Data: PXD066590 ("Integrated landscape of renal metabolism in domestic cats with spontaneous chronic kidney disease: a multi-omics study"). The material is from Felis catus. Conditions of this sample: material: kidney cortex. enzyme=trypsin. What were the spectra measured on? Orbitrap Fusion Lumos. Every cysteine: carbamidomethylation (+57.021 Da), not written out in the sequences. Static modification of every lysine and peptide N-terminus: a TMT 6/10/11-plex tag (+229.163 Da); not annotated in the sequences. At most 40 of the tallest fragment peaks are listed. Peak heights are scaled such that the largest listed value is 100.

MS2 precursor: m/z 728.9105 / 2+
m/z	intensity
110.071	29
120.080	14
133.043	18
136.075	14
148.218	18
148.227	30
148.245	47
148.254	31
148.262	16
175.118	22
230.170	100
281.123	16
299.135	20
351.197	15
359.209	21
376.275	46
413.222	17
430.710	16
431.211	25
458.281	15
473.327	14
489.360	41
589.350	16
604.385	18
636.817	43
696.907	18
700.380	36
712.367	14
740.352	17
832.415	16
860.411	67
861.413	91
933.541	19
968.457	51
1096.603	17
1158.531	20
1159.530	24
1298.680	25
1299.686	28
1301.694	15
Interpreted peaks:
376.275 y1 +K
489.360 y2 +I
604.385 y3 +D
933.541 y6 +SEI
1096.603 y7 +Y
740.352 b4
968.457 b6 +ID
136.075 imm. Y
230.170 tag ion
Peptide: MYSEIDIK
Est. probability: 99%
Modified residues: only the fixed ones
Chemical formula: C60[13C]8H111N11[15N]2O19S
Error: +1.1 ppm
Backbone bonds with an ion: 6 of 7
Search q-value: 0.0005
Protein: 116 kDa U5 small nuclear ribonucleoprotein component (EFTUD2, A0ABI7WSW4)
Residues: 656-663
Protein's organism: Felis catus
Measured neutral mass: 1455.806 Da